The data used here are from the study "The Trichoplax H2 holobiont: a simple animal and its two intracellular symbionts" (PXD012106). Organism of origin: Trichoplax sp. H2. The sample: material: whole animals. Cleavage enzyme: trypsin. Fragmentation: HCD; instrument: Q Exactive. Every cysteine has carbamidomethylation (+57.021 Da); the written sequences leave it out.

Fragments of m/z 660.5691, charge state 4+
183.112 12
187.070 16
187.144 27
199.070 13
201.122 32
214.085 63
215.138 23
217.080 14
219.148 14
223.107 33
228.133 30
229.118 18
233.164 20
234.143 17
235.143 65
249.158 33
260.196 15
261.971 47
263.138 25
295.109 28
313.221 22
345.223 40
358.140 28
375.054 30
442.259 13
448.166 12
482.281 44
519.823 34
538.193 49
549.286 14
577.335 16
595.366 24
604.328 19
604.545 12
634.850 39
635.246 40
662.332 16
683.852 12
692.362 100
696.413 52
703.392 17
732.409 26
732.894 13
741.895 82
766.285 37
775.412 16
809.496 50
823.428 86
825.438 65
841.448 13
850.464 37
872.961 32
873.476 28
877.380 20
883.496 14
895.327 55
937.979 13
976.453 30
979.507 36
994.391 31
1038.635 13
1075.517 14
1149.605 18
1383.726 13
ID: FM(ox)QDPMEVYVDDDTKLTLHGLR (98%)
Formula: C115H179N29O38S2; Monoisotopic mass: 2638.2407 Da; Bonds covered: 16 of 21; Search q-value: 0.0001; Residues whose order the peaks leave open: F1-M2, Q3-D4, T14-K15, G20-R22
Ion assignments: 345.223 -> y3+ | 482.281 -> y4+ | 595.366 -> y5+ | 696.413 -> y6+ | 809.496 -> y7+ | 1038.635 -> y9+ | 519.823 -> y9++ | 577.335 -> y10++ | 634.850 -> y11++ | 1383.726 -> y12+ | 692.362 -> y12++ | 741.895 -> y13++ | 823.428 -> y14++ | 549.286 -> y14+++ | 872.961 -> y15++ | 295.109 -> b2+ | 538.193 -> b4+ | 635.246 -> b5+ | 766.285 -> b6+ | 895.327 -> b7+ | 994.391 -> b8+ | 683.852 -> y12-NH3++ | 732.894 -> y13-H2O++ | 187.144 -> int LT-CO | 199.070 -> int DT-H2O | 201.122 -> int EV-CO | 215.138 -> int LT | 217.080 -> int DT | 229.118 -> int EV | 235.143 -> int VY-CO | 263.138 -> int VY | 358.140 -> int PME